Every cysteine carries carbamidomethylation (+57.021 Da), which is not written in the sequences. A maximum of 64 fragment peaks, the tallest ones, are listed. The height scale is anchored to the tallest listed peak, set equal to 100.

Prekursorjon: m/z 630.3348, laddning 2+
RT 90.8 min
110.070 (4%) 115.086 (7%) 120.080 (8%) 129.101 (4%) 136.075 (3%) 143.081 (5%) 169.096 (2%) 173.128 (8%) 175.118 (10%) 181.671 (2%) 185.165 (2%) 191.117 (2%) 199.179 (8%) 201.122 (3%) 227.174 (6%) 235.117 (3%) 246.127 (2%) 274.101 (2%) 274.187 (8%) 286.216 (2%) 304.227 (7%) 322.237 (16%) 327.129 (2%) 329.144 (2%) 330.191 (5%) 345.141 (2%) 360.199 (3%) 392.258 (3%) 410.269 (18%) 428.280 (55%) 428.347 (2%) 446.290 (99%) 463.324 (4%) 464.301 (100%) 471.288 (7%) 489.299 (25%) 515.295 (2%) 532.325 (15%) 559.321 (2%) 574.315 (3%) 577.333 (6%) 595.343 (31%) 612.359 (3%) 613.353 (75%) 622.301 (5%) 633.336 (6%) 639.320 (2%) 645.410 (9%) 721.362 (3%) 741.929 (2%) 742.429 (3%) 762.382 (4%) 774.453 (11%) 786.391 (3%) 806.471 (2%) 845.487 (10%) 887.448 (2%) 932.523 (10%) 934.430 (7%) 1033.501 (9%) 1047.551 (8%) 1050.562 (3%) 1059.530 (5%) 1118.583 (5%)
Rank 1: LLVGDEPFDVR (confidence 0.90)
Share of listed intensity explained: 10%
Cleavages seen: 6 of 10
Organism: Mycobacterium tuberculosis
Residues the ladder does not order: G4-D5, P7-D9
Ion assignments:
* 175.118 = y1+ +R
* 274.187 = y2+ +V
* 633.336 = y5+ +PFD
* 762.382 = y6+ +E
* 934.430 = y8+ +GD
* 1033.501 = y9+ +V
* 227.174 = b2+ +LL
* 199.179 = a2+
* 120.080 = imm(F)
Looks chimeric with: AAADSAELPLFR (2+), giving b2+ 143.081, b4+ 329.144, y4+ 532.325, y5+ 645.410, y6+ 774.453, y7+ 845.487, y8+ 932.523, y9+ 1047.551, y10+ 1118.583

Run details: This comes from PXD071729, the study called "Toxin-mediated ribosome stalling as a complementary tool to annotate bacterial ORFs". The biological source of the sample is Mycobacterium tuberculosis H37Rv. Enzyme used for proteolysis: trypsin. Note that the instrument was Orbitrap Eclipse.